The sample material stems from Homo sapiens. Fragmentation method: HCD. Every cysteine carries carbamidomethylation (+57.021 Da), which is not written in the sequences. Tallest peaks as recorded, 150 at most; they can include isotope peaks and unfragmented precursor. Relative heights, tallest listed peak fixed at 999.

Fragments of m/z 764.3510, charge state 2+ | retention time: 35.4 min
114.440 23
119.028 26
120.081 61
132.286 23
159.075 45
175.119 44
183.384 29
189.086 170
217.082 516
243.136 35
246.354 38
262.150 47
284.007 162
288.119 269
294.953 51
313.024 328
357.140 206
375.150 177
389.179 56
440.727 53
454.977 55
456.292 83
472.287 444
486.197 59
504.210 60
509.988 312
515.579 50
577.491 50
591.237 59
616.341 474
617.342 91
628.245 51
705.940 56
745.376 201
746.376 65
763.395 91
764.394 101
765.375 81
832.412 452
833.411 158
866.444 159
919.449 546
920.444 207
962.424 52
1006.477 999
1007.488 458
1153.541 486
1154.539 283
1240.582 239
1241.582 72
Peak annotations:
ion	m/z
Imm-F	120.081
internal-AS	159.075
y1	175.119
a2	189.086
b2	217.082
y2	262.150
b3	288.119
b4-H2O	357.140
b4	375.150
y4	472.287
b5-H2O	504.210
b6-H2O	591.237
y6	616.341
y6 isotope	617.342
y7	745.376
y7 isotope	746.376
y8	832.412
y8 isotope	833.411
y9	919.449
y10	1006.477
y10 isotope	1007.488
y11	1153.541
y11 isotope	1154.539
y12	1240.582
y12 isotope	1241.582
Proposed peptide: SEASFSSSEGSPLSR [confident, 99%]
Chemical formula: C62H98N18O27; Calculated monoisotopic mass: 1526.6849 Da; Matched intensity: 75%; Protein match: Centrosomal protein kizuna (KIZ, Q2M2Z5); Residues: 613-627; Organism: Homo sapiens; Neutral mass: 1526.687 Da; Residues the ladder does not order: S1-E2, G10-S11, P12-L13